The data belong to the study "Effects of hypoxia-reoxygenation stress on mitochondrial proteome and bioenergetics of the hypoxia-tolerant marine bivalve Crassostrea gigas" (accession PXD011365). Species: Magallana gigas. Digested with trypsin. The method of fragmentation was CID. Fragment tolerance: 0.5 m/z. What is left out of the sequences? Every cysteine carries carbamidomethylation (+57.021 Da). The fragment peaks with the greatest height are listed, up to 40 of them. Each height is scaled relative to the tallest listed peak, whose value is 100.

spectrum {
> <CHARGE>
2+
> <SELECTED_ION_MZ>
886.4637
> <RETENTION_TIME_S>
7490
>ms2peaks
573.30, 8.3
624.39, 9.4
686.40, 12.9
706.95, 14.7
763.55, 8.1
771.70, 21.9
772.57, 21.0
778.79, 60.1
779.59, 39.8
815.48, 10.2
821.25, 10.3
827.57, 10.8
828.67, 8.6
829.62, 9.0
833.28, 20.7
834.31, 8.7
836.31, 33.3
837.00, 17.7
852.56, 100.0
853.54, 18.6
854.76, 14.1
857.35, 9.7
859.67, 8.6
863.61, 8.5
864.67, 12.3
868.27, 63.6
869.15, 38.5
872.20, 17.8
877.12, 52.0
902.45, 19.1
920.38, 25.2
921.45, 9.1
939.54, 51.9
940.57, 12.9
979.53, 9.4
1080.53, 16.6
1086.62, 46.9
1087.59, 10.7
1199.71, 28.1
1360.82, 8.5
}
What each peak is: 852.56 [y8], 939.54 [y9], 1086.62 [y10], 1199.71 [y11], 573.30 [b6], 686.40 [b7], 833.28 [b8], 920.38 [b9], 815.48 [b8-H2O], 902.45 [b9-H2O], 877.12 [precursor-H2O^2], 834.31 [b8 13C], 853.54 [y8 13C], 921.45 [b9 13C], 940.57 [y9 13C], 1087.59 [y10 13C]
Peptide candidates: {"GVDDSVIFSPPDGVVLR": 0.90}
Formula: C79H126N20O26; Precursor error: -1.3 ppm